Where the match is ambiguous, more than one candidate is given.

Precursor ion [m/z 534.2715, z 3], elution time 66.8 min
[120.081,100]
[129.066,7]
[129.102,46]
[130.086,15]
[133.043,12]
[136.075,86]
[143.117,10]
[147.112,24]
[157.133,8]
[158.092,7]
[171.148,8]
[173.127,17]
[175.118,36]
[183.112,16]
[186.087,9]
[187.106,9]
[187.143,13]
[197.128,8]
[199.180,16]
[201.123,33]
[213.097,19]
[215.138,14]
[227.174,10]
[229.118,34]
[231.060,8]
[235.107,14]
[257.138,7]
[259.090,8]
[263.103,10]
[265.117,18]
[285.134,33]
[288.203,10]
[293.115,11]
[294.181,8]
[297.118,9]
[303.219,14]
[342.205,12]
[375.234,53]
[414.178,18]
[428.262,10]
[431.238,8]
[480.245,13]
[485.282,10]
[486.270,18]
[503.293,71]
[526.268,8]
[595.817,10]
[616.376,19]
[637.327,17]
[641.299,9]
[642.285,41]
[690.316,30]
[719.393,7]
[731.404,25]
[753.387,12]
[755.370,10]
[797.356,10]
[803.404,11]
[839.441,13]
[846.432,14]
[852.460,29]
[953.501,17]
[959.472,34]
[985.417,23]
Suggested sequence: FHQ(deam)LDIDDLQSIR
Confidence: 99%
Mods: deamidation on Q3
Formula: C70H109N19O24
Theoretical neutral mass: 1599.7893 Da
Precursor error: +2.1 ppm
Bond coverage: 10 of 12
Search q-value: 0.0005
Observed mass: 1599.793 Da
Labelled peaks:
[120.081,100] <immonium F>
[129.066,7] <none>
[129.102,46] <none>
[130.086,15] <none>
[133.043,12] <none>
[136.075,86] <none>
[143.117,10] <none>
[147.112,24] <none>
[157.133,8] <none>
[158.092,7] <y1-NH3+>
[171.148,8] <none>
[173.127,17] <none>
[175.118,36] <y1+>
[183.112,16] <none>
[186.087,9] <none>
[187.106,9] <none>
[187.143,13] <none>
[197.128,8] <none>
[199.180,16] <none>
[201.123,33] <none>
[213.097,19] <none>
[215.138,14] <none>
[227.174,10] <none>
[229.118,34] <none>
[231.060,8] <none>
[235.107,14] <none>
[257.138,7] <a2+>
[259.090,8] <none>
[263.103,10] <none>
[265.117,18] <none>
[285.134,33] <b2+>
[288.203,10] <y2+>
[293.115,11] <none>
[294.181,8] <none>
[297.118,9] <none>
[303.219,14] <none>
[342.205,12] <internal-LDI>
[375.234,53] <y3+>
[414.178,18] <b3+>
[428.262,10] <none>
[431.238,8] <none>
[480.245,13] <none>
[485.282,10] <y4-H2O+>
[486.270,18] <y4-NH3+>
[503.293,71] <y4+>
[526.268,8] <none>
[595.817,10] <none>
[616.376,19] <y5+>
[637.327,17] <none>
[641.299,9] <none>
[642.285,41] <b5+>
[690.316,30] <none>
[719.393,7] <none>
[731.404,25] <y6+>
[753.387,12] <none>
[755.370,10] <b6+>
[797.356,10] <none>
[803.404,11] <none>
[839.441,13] <none>
[846.432,14] <y7+>
[852.460,29] <none>
[953.501,17] <none>
[959.472,34] <none>
[985.417,23] <b8+>

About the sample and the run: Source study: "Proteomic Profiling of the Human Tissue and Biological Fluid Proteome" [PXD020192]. Species: Homo sapiens. The sample: material: medulla oblongata; clinical group: normal. The enzyme used for digestion was trypsin. These are HCD spectra acquired on Q Exactive HF.